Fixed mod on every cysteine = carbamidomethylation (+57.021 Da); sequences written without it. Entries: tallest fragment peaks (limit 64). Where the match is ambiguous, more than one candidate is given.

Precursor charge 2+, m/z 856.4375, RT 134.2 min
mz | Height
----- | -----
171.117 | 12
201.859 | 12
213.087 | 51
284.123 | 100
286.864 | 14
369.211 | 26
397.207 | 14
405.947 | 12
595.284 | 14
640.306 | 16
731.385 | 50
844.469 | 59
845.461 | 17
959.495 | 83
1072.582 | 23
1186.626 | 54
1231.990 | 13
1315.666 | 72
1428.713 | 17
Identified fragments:
731.385,y7
844.469,y8
959.495,y9
1072.582,y10
1186.626,y11
1315.666,y12
213.087,b2
284.123,b3
397.207,b4
369.211,a4
Sequence: PDAIENIDIGGPTMLR (confident)
Modified residues: none
Molecular formula: C73H122N20O25S
Matched intensity: 81%
Bonds covered: 8 of 15
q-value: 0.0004
Species: Cupriavidus metallidurans
Observed mass: 1710.860 Da

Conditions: The sample originates from Cupriavidus metallidurans CH34. For digestion, trypsin was used. Instrument: Orbitrap Exploris 480; fragmentation: HCD.